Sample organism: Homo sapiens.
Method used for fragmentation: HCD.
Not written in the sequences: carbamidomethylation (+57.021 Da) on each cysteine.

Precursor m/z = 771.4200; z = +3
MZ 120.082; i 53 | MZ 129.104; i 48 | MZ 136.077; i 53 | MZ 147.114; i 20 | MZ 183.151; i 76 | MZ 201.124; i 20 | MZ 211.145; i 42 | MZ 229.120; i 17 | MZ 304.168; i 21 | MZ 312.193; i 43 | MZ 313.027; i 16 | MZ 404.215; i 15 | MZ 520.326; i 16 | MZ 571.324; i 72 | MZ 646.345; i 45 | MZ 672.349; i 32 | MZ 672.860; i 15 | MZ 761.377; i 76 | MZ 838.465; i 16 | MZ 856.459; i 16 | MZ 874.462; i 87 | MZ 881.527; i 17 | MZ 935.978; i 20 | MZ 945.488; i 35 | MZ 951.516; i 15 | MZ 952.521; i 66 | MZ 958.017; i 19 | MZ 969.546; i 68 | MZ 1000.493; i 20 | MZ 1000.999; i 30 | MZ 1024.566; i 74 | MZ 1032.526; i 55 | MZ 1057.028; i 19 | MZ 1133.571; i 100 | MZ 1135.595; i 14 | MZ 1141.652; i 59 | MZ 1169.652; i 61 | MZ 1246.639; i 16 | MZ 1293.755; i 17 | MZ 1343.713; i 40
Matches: {"QKILNN[Deamidated]SGLPITSAIDLEDAAK": "45%", "QKILN[Deamidated]NSGLPITSAIDLEDAAK": "45%", "Q[Deamidated]KILNNSGLPITSAIDLEDAAK": "5%"}
The doubt is over which residue is modified.
Protein: Succinate--CoA ligase [GDP-forming] subunit beta, mitochondrial (SUCLG2, Q96I99)
Protein's organism: Homo sapiens
Neutral mass: 2311.238 Da
Interpreted peaks for the leading candidate:
y11 1133.571
y8 874.462
internal-LP-CO 183.151
y7 761.377
b9 969.546
b9-NH3 952.521
y10 1032.526
y1-H2O 129.104
y6 646.345
internal-PIT 312.193
internal-LP 211.145
y13 1343.713
y9 945.488
y13^2 672.349
y2-NH3 201.124
y1 147.114
internal-ID 229.120
y12 1246.639
b8 856.459
y4 404.215
b9-H2O 951.516